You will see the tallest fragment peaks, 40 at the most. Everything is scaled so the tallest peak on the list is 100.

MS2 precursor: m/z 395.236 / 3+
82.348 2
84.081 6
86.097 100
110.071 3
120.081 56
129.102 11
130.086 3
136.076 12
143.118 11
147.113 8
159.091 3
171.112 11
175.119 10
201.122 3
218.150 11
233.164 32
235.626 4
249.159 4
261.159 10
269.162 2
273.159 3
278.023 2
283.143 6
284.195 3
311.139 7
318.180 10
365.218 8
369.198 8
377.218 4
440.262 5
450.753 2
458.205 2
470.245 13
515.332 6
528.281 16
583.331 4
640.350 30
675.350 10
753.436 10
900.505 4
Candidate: LGLFLGLTGHR, secure
PTMs: none
Monoisotopic mass: 1182.6873 Da
Share of listed intensity explained: 72%
Bond coverage: 8 of 10
From protein: 3-hydroxyisobutyryl-CoA hydrolase, mitochondrial (A0A7M7QK53)
Precursor neutral mass: 1182.686 Da
Residues the ladder does not order: L1-G2, G9-H10
Ion assignments:
L/I immonium 86.097
H immonium 110.071
F immonium 120.081
a2 143.118
b2 171.112
y1 175.119
internal LF-CO 233.164
y4++ 235.626
internal LF 261.159
b3 284.195
internal GLF 318.180
y3 369.198
y7++ 377.218
y8++ 450.753
y4 470.245
y5 583.331
y6 640.350
y7 753.436
y8 900.505

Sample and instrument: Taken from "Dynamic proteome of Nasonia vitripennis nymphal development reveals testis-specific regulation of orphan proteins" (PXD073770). Species of origin: Nasonia vitripennis. Digestion protease: trypsin. Note that the instrument was Q Exactive HF.